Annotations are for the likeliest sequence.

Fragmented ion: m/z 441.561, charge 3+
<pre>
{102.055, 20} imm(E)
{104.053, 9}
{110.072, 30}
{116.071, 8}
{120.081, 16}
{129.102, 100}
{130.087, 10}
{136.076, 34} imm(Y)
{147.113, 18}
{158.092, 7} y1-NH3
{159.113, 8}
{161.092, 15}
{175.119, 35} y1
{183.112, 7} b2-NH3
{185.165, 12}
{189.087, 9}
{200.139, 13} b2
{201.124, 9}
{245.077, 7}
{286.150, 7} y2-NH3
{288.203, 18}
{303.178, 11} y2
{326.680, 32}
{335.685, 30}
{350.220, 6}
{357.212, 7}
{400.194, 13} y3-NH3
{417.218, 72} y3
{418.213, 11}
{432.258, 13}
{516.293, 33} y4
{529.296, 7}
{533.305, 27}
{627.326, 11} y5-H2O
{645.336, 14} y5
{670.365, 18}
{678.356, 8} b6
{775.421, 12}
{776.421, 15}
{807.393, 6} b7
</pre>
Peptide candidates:
* AKISYDEVNQR 98%
Chemical formula: C56H91N17O20
Theoretical neutral mass: 1321.6626 Da
Explained intensity: 40%
Bond coverage: 6 of 10
Protein match: Mammalian ependymin-related protein 1 (DPMN_088272, A0A9D4KTT8)
Position in protein: 45-55
Neutral mass: 1321.661 Da
Stretches of unproven order: A1-K2, I3-D6

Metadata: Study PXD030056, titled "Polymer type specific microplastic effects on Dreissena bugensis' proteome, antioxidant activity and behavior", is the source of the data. This one is from Dreissena rostriformis bugensis. Sample conditions: material: digestive gland. The digestion used trypsin. Acquisition instrument: Q Exactive HF-X.